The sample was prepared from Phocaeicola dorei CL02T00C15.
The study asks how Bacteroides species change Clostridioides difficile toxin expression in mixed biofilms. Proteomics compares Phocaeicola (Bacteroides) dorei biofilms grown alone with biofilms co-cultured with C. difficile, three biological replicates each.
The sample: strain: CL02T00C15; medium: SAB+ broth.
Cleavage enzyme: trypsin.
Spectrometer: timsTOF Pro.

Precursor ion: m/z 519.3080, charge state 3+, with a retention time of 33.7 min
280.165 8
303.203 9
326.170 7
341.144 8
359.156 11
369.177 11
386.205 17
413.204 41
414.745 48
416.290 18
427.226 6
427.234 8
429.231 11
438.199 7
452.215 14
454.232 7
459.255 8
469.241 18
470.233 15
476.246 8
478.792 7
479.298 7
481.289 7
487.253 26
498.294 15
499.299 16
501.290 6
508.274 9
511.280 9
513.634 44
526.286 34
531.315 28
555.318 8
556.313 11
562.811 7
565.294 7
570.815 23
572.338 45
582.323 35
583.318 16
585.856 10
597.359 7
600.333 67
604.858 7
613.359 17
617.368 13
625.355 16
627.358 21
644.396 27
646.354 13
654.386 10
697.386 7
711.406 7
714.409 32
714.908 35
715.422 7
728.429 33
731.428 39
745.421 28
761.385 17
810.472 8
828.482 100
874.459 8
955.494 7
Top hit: KGAETLKPSIDLVGK [99%]
Calculated mass: 1554.8981 Da
Bond coverage: 10 of 14
Protein match: Alkyl hydroperoxide reductase C (ahpC, A0A5C6KXB7)
Protein's organism: Phocaeicola dorei
Residues the ladder does not order: G2-E4, V13-K15
Fragment matches: 303.20 is y3 | 416.29 is y4 | 531.32 is y5 | 644.40 is y6 | 731.43 is y7 | 828.48 is y8 | 414.75 is y8 2+ | 478.79 is y9 2+ | 585.86 is y11 2+ | 714.41 is y14 2+ | 386.21 is b4 | 487.25 is b5 | 600.33 is b6 | 728.43 is b7 | 570.82 is b11 2+ | 627.36 is b12 2+ | 810.47 is y8-H2O | 369.18 is b4-NH3 | 469.24 is b5-H2O | 582.32 is b6-H2O | 711.41 is b7-NH3 | 459.26 is a5 | 572.34 is a6 | 513.63 is p-NH3 3+ | 359.16 is GAET internal | 413.20 is PSID internal | 526.29 is PSIDL internal | 625.36 is PSIDLV internal | 479.30 is y9 2+ 13C | 714.91 is y14 2+ 13C